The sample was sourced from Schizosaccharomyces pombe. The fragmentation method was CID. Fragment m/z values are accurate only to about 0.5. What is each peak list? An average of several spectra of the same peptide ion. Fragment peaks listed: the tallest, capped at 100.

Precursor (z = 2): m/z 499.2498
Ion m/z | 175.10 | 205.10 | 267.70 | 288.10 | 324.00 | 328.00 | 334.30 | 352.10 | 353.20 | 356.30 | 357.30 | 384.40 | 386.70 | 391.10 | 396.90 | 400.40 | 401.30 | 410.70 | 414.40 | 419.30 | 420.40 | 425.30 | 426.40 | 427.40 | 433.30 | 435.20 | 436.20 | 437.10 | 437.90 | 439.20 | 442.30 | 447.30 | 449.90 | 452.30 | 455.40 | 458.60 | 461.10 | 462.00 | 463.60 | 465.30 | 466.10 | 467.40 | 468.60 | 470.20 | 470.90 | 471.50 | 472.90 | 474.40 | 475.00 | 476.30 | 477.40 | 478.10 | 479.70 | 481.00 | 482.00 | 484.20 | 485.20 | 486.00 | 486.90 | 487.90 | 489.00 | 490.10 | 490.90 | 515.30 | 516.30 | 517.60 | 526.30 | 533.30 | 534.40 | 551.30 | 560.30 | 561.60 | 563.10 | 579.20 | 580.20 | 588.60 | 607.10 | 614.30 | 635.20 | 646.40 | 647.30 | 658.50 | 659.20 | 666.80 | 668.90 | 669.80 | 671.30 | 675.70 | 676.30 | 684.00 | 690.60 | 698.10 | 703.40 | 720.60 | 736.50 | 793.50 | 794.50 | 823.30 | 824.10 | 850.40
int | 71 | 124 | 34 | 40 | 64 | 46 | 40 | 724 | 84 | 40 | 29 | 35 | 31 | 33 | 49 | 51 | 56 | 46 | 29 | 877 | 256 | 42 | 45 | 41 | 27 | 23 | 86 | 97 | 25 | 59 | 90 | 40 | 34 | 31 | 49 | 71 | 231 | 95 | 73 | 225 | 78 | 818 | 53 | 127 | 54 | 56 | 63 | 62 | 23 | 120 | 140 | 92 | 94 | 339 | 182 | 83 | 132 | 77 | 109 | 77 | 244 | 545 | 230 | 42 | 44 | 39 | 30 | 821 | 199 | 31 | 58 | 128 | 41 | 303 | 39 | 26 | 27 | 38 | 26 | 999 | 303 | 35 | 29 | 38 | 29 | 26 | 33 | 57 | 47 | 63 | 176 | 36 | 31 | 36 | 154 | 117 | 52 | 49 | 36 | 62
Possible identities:
1. M[Oxidation]GFLNPFR (confident)
Elemental formula: C46H68N12O11S
Matched intensity: 50%
Bonds covered: 7 of 7
Peaks accounted for:
175.10 → y1
419.30 → y3
533.30 → y4
646.40 → y5
793.50 → y6
850.40 → y7
205.10 → b2
352.10 → b3
465.30 → b4
579.20 → b5
676.30 → b6
401.30 → y3-H2O
516.30 → y4-NH3
447.30 → b4-H2O
490.10 → p-H2O^2
353.20 → b3+i
420.40 → y3+i
466.10 → b4+i
534.40 → y4+i
580.20 → b5+i
647.30 → y5+i
794.50 → y6+i